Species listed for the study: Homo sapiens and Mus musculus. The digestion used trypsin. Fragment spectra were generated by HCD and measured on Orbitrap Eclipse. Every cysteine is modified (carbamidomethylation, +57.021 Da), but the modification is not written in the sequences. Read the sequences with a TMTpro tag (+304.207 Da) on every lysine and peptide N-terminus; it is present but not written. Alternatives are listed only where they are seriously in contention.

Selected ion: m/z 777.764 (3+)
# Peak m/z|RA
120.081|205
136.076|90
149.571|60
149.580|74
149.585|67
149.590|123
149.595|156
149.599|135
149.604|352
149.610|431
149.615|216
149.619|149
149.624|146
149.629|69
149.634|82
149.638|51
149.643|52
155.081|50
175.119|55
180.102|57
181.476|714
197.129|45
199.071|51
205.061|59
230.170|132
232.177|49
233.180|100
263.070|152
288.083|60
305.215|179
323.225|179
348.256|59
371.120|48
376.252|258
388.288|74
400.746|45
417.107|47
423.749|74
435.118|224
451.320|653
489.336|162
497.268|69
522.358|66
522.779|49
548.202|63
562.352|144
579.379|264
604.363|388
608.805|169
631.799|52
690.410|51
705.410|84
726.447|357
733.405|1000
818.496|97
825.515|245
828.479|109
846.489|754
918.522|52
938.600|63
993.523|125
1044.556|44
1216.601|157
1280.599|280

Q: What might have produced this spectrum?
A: ALDELM(+15.99)DGDIIVFQK
Certainty: very high, 99%
Also possible: none

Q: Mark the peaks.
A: 733.41 -> b4; 846.49 -> b5; 451.32 -> y1; 604.36 -> b3; 726.45 -> y3; 1280.60 -> b9; 579.38 -> y2; 376.25 -> b1; 825.52 -> y4; 435.12 -> internal M(+15.99)DGD; 120.08 -> imm. F; 305.22 -> cleaved tag; 489.34 -> b2; 1216.60 -> b9-64; 263.07 -> internal M(+15.99)D; 562.35 -> y2-17; 993.52 -> b6; 828.48 -> b5-18; 818.50 -> a5; 705.41 -> a4; 938.60 -> y5; 288.08 -> internal DGD; 348.26 -> a1; 1044.56 -> b7-64